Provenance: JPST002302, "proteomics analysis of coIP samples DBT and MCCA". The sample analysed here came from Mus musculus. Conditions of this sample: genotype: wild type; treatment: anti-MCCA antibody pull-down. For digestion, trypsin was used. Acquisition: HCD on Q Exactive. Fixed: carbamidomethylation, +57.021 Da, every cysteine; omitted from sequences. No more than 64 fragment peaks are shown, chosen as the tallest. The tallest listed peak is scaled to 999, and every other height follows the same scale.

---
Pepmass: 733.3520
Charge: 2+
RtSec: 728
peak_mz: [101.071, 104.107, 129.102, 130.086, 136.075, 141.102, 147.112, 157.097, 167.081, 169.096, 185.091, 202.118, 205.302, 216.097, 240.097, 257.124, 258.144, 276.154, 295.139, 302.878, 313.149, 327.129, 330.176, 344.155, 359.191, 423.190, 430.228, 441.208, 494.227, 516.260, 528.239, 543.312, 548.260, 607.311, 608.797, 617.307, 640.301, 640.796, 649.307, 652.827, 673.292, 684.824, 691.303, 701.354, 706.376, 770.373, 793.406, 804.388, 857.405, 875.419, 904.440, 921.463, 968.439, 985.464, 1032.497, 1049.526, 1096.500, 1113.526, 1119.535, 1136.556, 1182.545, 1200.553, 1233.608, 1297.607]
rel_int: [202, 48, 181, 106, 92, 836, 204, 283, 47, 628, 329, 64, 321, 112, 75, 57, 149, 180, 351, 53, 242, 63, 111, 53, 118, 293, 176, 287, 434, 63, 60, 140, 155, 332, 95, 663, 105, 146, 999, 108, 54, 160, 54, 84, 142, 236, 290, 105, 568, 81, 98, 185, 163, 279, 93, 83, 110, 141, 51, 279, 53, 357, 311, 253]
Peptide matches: {"PAPSQQSYLAM[Oxidation]EK": "99%"}
Formula: C63H100N16O22S | Error: -1.7 ppm | Explained intensity: 90% | Bond coverage: 12 of 12 | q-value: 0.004 | Neutral mass: 1464.689 Da | Cleavage: one end was not made by the enzyme | Residues the ladder does not order: none
Matched peaks:
101.071: imm Q
129.102: y1-H2O
130.086: y1-NH3
136.075: imm Y
141.102: a2
147.112: y1
157.097: internal PS-CO
167.081: internal PS-H2O
169.096: b2
185.091: internal PS
216.097: internal SQ
257.124: internal QQ
258.144: y2-H2O
276.154: y2
295.139: internal PSQ-H2O
313.149: internal PSQ
344.155: internal SQQ
359.191: y3-CH4SO
423.190: y3
430.228: y4-CH4SO
441.208: internal PSQQ
494.227: y4
528.239: internal PSQQS
543.312: y5-CH4SO
548.260: y9-H2O++
607.311: y5
617.307: y11-CH4SO++
640.301: y11-H2O++
640.796: y11-NH3++
649.307: y11++
652.827: y12-CH4SO++
684.824: y12++
691.303: internal PSQQSY
701.354: parent-CH4SO++
706.376: y6-CH4SO
770.373: y6
793.406: y7-CH4SO
857.405: y7
921.463: y8-CH4SO
968.439: y8-NH3
985.464: y8
1049.526: y9-CH4SO
1096.500: y9-NH3
1113.526: y9
1136.556: y10-CH4SO
1182.545: y10-H2O
1200.553: y10
1233.608: y11-CH4SO
1297.607: y11